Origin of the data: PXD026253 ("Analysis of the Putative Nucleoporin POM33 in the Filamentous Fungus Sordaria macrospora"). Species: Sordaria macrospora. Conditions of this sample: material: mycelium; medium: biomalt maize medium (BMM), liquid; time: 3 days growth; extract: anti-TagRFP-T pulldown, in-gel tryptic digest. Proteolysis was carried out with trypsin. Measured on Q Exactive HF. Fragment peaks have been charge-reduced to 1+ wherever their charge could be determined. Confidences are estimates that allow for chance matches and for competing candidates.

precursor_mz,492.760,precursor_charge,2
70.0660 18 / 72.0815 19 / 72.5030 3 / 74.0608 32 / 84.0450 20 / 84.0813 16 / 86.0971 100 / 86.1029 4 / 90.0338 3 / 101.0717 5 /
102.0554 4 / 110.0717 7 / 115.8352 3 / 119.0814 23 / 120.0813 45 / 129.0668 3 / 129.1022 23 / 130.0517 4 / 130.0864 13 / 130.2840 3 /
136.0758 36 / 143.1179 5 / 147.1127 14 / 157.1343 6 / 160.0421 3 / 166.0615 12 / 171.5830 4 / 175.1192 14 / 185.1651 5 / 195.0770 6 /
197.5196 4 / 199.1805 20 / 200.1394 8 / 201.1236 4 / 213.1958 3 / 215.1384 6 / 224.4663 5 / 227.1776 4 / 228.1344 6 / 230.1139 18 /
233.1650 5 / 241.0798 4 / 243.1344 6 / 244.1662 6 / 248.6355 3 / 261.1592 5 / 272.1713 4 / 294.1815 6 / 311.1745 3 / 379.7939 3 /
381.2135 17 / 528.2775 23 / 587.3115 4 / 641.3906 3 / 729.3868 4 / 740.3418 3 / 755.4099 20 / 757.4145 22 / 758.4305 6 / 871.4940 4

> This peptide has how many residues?
Peptide length = 8 residues.

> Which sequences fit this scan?
TQNIFSFK
Confidence: near certain, 99%
Next best: none

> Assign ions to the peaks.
{"a1": 74.0608, "imm(Q-17)": 84.0450, "imm(K-17)": 84.0813, "imm(L/I)": 86.0971, "imm(Q)": 101.0717, "imm(F)": 120.0813, "y1-18": 129.1022, "y1-17": 130.0864, "y1": 147.1127, "internal-NI-28": 200.1394, "internal-NI": 228.1344, "b2": 230.1139, "internal-IF-28": 233.1650, "internal-IF": 261.1592, "y2": 294.1815, "y3": 381.2135, "y4": 528.2775, "y6": 755.4099}

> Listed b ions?
b2.